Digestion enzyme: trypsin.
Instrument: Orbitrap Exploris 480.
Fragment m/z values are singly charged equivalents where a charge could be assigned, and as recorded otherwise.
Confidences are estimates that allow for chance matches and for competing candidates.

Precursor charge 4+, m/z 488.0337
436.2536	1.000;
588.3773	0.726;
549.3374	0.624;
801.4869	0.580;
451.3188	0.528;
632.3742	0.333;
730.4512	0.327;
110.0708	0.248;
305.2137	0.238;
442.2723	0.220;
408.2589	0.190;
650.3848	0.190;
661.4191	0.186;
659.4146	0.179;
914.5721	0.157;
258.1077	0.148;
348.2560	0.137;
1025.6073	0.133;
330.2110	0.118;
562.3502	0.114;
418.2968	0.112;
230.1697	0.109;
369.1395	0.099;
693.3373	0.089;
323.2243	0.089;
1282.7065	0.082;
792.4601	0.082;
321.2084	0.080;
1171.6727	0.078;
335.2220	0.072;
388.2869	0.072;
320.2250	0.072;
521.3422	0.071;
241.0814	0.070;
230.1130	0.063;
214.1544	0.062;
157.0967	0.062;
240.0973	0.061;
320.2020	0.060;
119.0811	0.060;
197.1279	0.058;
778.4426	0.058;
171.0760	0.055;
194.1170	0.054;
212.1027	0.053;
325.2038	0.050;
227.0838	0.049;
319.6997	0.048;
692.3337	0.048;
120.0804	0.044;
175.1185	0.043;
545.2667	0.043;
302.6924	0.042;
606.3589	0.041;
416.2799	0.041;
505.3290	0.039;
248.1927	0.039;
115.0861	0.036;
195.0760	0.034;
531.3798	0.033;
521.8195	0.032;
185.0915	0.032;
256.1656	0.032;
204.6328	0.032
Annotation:
110.0708: imm. H
212.1027: int. TQ-H2O
230.1130: int. TQ
240.0973: int. QE-H2O
256.1656: int. IAA
258.1077: int. QE
305.2137: intact tag
330.2110: y3^2+
408.2589: a1
436.2536: b1
451.3188: y1
521.3422: a2
521.8195: y7^2+
549.3374: b2
588.3773: y2
632.3742: b3-H2O
650.3848: b3
659.4146: y3
730.4512: y4
778.4426: b4
801.4869: y5
914.5721: y6
1025.6073: y7-NH3
1171.6727: y8
1282.7065: y9-NH3
Top hit: (+304.21)-MLTQEQIAAAHK(+304.21) (0.99)
Modifications: a TMTpro tag on the N-terminus and a TMTpro tag on K12
Monoisotopic mass: 1948.1061 Da
Mass error: -0.2 ppm
Backbone bonds with an ion: 11 of 11
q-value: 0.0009
Measured neutral mass: 1948.106 Da
Order not shown by the fragments: none